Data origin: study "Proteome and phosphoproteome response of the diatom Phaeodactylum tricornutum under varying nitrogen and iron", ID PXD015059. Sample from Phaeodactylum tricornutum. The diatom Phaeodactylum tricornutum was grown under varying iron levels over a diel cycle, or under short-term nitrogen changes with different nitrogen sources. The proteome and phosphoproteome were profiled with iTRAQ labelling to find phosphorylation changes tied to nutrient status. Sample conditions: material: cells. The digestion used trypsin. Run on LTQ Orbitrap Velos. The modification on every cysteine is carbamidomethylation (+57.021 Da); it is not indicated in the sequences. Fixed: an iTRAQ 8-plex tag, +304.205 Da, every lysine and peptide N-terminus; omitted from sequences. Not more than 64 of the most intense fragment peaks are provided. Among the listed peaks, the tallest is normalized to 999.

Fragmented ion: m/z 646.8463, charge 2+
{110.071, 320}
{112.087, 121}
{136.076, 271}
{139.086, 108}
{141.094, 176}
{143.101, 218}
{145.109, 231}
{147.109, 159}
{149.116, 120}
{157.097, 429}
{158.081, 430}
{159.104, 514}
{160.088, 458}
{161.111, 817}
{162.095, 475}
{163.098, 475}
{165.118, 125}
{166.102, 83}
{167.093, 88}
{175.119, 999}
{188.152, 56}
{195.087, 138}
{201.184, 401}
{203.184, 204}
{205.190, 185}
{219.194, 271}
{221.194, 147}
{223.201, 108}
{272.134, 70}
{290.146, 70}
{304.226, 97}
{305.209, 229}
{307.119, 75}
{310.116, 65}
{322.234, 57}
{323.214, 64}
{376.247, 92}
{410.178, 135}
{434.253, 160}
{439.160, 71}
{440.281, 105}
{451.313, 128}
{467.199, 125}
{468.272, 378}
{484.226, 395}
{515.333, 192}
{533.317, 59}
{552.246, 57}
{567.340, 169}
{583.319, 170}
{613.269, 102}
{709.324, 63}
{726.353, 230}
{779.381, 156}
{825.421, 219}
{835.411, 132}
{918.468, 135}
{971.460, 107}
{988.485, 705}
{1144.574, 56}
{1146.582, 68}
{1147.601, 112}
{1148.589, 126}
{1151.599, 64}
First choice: YVLEGHDR (prob. 99%)
Mods: only the fixed ones
Chemical formula: C50[13C]7H89N16[15N]O17
Calculated monoisotopic mass: 1291.6828 Da
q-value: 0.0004
Residues whose order the peaks leave open: G5-H6
Identified fragments:
{110.071, 320} <immonium H>
{112.087, 121} <immonium R-NH3>
{136.076, 271} <immonium Y>
{139.086, 108} <n/a>
{141.094, 176} <n/a>
{143.101, 218} <n/a>
{145.109, 231} <n/a>
{147.109, 159} <n/a>
{149.116, 120} <n/a>
{157.097, 429} <n/a>
{158.081, 430} <n/a>
{159.104, 514} <n/a>
{160.088, 458} <n/a>
{161.111, 817} <n/a>
{162.095, 475} <n/a>
{163.098, 475} <n/a>
{165.118, 125} <n/a>
{166.102, 83} <n/a>
{167.093, 88} <n/a>
{175.119, 999} <y1>
{188.152, 56} <n/a>
{195.087, 138} <n/a>
{201.184, 401} <n/a>
{203.184, 204} <n/a>
{205.190, 185} <n/a>
{219.194, 271} <n/a>
{221.194, 147} <n/a>
{223.201, 108} <n/a>
{272.134, 70} <y2-H2O>
{290.146, 70} <y2>
{304.226, 97} <n/a>
{305.209, 229} <n/a>
{307.119, 75} <n/a>
{310.116, 65} <int GHD>
{322.234, 57} <n/a>
{323.214, 64} <n/a>
{376.247, 92} <n/a>
{410.178, 135} <y3-NH3>
{434.253, 160} <n/a>
{439.160, 71} <int EGHD>
{440.281, 105} <a1>
{451.313, 128} <n/a>
{467.199, 125} <y4-NH3>
{468.272, 378} <b1>
{484.226, 395} <y4>
{515.333, 192} <n/a>
{533.317, 59} <n/a>
{552.246, 57} <n/a>
{567.340, 169} <b2>
{583.319, 170} <n/a>
{613.269, 102} <y5>
{709.324, 63} <y6-NH3>
{726.353, 230} <y6>
{779.381, 156} <n/a>
{825.421, 219} <y7>
{835.411, 132} <n/a>
{918.468, 135} <n/a>
{971.460, 107} <n/a>
{988.485, 705} <n/a>
{1144.574, 56} <n/a>
{1146.582, 68} <n/a>
{1147.601, 112} <n/a>
{1148.589, 126} <n/a>
{1151.599, 64} <n/a>